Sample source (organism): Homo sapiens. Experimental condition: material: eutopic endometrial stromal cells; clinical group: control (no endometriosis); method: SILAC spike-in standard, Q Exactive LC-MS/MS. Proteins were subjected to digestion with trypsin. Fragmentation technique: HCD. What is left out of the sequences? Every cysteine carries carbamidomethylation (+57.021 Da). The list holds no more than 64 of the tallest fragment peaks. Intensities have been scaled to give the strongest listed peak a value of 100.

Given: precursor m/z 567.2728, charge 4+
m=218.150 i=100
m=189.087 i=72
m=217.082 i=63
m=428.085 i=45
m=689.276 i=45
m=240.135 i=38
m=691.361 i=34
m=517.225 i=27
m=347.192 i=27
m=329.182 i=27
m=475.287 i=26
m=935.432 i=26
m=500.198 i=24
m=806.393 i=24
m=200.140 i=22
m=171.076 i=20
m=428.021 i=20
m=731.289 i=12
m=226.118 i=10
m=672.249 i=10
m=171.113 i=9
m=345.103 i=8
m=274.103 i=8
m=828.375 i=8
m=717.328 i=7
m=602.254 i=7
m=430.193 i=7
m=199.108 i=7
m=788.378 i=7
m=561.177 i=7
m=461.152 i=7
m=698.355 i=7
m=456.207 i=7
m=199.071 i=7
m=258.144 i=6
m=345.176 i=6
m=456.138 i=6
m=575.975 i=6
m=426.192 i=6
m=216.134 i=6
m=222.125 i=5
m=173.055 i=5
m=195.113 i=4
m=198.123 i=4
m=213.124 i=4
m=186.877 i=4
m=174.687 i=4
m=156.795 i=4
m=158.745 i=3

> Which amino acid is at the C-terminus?
Lysine [K].

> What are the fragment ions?
218.150 -> y2; 347.192 -> y3; 475.287 -> y4; 691.361 -> y6; 806.393 -> y7; 935.432 -> y8; 216.134 -> b2; 345.176 -> b3; 517.225 -> b5; 689.276 -> b7; 200.140 -> y2-H2O; 329.182 -> y3-H2O; 788.378 -> y7-H2O; 198.123 -> b2-H2O; 199.108 -> b2-NH3; 500.198 -> b5-NH3; 672.249 -> b7-NH3; 173.055 -> internal GD; 189.087 -> internal SE-CO; 199.071 -> internal SE-H2O; 217.082 -> internal SE; 240.135 -> internal KE-H2O; 258.144 -> internal KE; 274.103 -> internal SEG; 345.103 -> internal GDGD; 430.193 -> internal GDKE; 461.152 -> internal EDSE

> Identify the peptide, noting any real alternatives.
KSEGDGDKEEKKEDSEKEAK [0.99]

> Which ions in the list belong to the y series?
y2, y3, y4, y6, y7 and y8.

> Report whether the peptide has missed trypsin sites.
missed=5; after K1, K8, K11, K12 and K17.